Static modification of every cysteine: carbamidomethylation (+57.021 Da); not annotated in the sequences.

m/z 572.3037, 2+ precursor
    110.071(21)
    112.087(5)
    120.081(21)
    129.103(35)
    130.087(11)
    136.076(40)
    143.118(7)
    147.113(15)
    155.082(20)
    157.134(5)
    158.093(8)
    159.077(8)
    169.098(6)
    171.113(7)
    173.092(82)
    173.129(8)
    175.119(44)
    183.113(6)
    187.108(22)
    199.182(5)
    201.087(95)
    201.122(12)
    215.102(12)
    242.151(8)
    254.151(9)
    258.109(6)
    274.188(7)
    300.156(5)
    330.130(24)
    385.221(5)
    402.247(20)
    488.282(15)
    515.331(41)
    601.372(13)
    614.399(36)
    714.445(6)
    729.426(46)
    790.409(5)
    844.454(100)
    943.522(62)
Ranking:
- AEVDDVIQVR (99%)
Formula: C48H82N14O18
Theoretical neutral mass: 1142.5932 Da
Precursor error: -0.3 ppm
Share of listed intensity explained: 69%
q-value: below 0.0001
Measured neutral mass: 1142.593 Da
Annotated peaks:
- imm(R-NH3), 112.09
- y1-NH3, 158.09
- a2, 173.09
- y1, 175.12
- internal VD-CO, 187.11
- b2, 201.09
- internal VD, 215.10
- internal IQ, 242.15
- y2, 274.19
- b3, 300.16
- internal VDD, 330.13
- y3-NH3, 385.22
- y3, 402.25
- y4, 515.33
- y5, 614.40
- y6, 729.43
- y7, 844.45
- y8, 943.52

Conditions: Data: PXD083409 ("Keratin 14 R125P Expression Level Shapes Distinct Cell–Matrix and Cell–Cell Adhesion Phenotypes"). The sample derives from Homo sapiens. Conditions of this sample: material: integrin adhesion complexes from keratinocytes; time: 72 h culture; extract: DTBP-crosslinked integrin adhesion complex isolation, in-gel trypsin digestion. Enzymatic digestion was performed using trypsin. The mass spectrometer was Q Exactive HF.